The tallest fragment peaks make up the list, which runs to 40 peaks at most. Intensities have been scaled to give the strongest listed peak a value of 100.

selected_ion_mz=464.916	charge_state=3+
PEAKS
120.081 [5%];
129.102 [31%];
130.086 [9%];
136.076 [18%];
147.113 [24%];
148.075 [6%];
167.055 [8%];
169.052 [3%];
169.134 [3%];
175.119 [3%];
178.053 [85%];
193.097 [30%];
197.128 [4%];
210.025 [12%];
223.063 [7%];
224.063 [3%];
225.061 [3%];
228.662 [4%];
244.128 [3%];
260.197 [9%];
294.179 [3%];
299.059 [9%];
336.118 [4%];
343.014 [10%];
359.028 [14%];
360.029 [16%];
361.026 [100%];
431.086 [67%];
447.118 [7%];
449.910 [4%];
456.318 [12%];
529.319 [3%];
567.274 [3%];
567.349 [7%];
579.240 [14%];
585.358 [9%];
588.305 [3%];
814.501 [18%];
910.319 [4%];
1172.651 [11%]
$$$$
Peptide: (cam)-YDKDTKEPVIK
Reliability: 75%
Close rivals: YD(cam)KDTKEPVIK (confidence 15%)
Source protein: Small ribosomal subunit protein uS8 (rpsH, A5FN07); Residues: 65-75; Measured neutral mass: 1391.726 Da
Annotated peaks (first sequence): [(129.102, "y1-H2O"), (130.086, "y1-NH3"), (136.076, "Y immonium"), (147.113, "y1"), (193.097, "a1"), (228.662, "y4++"), (260.197, "y2"), (336.118, "b2"), (456.318, "y4"), (529.319, "y9++"), (567.274, "b9++"), (567.349, "y5-H2O"), (579.240, "b4"), (585.358, "y5"), (814.501, "y7"), (1172.651, "y10")]

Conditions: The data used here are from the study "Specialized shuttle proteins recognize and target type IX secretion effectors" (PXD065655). The specimen is from Flavobacterium johnsoniae. Conditions of this sample: strain: CJ1827 (streptomycin-resistant derivative of ATCC 17061); material: cell lysate; medium: Casitone Yeast Extract (CYE); extract: anti-GFP co-immunoprecipitation after DSSO cross-linking. Protein digestion was performed with trypsin. Which instrument? Q Exactive Plus. Fragment peaks have been charge-reduced to 1+ wherever their charge could be determined.